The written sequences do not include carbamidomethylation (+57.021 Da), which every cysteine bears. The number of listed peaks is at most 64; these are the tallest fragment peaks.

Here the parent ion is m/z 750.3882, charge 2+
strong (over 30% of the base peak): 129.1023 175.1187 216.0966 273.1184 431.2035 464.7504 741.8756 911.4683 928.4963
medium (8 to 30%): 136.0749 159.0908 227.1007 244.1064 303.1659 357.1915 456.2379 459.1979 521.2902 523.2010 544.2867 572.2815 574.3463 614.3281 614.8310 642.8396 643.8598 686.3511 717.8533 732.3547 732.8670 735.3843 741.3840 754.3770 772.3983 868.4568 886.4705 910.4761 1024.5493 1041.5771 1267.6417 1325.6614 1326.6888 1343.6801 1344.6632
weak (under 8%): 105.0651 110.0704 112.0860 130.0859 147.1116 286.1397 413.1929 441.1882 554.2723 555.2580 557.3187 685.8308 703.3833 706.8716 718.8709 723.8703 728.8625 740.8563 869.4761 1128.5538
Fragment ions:
- imm R-NH3, 112.0860
- imm W, 159.0908
- y1, 175.1187
- b2, 216.0966
- int. GW, 244.1064
- b3, 273.1184
- int. GWL, 357.1915
- a4, 431.2035
- b4-H2O, 441.1882
- y8-NH3^2, 456.2379
- b4, 459.1979
- y8^2, 464.7504
- y9^2, 521.2902
- a5, 544.2867
- b5-H2O, 554.2723
- b5-NH3, 555.2580
- y5-NH3, 557.3187
- b5, 572.2815
- y5, 574.3463
- y10^2, 614.3281
- y10^2 isotope, 614.8310
- y11^2, 642.8396
- y6-NH3, 686.3511
- y6, 703.3833
- y12^2, 706.8716
- precursor-H2O^2, 741.3840
- precursor-NH3^2, 741.8756
- y8-H2O, 910.4761
- y8-NH3, 911.4683
- y8, 928.4963
- y9-NH3, 1024.5493
- y9, 1041.5771
- y11-NH3, 1267.6417
- b12, 1325.6614
Proposed sequence: SQGWLPQEGSVRR (confidence 0.99)
Molecular formula: C64H102N22O20
Calculated monoisotopic mass: 1498.7641 Da
Precursor error: -1.5 ppm
Observed mass: 1498.762 Da

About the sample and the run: Sample details: run type: standard. Spectra were acquired by HCD fragmentation. Source: synthetic peptides.